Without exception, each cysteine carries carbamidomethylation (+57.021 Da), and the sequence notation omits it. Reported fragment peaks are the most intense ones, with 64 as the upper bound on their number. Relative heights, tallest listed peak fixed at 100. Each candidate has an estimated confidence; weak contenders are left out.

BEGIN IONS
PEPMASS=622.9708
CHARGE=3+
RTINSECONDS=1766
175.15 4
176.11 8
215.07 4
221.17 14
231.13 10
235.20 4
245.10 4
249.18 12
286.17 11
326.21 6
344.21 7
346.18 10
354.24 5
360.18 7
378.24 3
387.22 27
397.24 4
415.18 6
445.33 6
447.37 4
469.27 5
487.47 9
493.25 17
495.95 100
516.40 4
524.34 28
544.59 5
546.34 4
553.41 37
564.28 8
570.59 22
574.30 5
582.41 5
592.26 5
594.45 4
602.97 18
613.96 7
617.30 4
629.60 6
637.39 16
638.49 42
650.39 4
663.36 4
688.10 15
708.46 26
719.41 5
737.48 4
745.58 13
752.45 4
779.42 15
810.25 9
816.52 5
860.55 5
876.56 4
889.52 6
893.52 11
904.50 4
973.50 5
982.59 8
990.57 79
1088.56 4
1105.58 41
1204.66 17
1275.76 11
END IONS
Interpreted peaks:
175.15,y1
221.17,a2
231.13,b2-H2O
249.18,b2
360.18,b3-H2O
378.24,b3
387.22,y3
447.37,y8²⁺
493.25,b4
495.95,y9²⁺
524.34,y4
553.41,y10²⁺
564.28,a5
592.26,b5
602.97,y11²⁺
637.39,y5
638.49,y12²⁺
663.36,b6
688.10,y13²⁺
708.46,y6
745.58,y14²⁺
779.42,y7
810.25,y15²⁺
860.55,y16²⁺
893.52,y8
973.50,y9-NH3
990.57,y9
1088.56,b10
1105.58,y10
1204.66,y11
1275.76,y12
Rank 1: FTEDVAVDPNAAIHPDR (prob. 0.99)
Mods: none | Formula: C81H123N23O28 | Error: -0.1 ppm | Bond coverage: 15 of 16 | Residues whose order the peaks leave open: P15-D16

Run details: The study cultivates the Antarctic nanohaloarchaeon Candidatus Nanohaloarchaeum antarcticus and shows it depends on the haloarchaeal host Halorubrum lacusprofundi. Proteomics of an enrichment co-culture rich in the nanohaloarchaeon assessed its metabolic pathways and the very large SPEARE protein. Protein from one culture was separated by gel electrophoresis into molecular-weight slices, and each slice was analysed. Experimental condition: run type: fraction series; organism: Candidatus Nanohaloarchaeum antarcticus with Halorubrum lacusprofundi (enrichment co-culture); material: cells (whole cell protein extract); extract: SDS-PAGE gel slice, in-gel trypsin digest; fraction: gel slice 52-95 kDa. enzyme=trypsin. Tandem mass spectra were obtained on Orbitrap Fusion Lumos. MS2 resolution: low (0.5 m/z tolerance).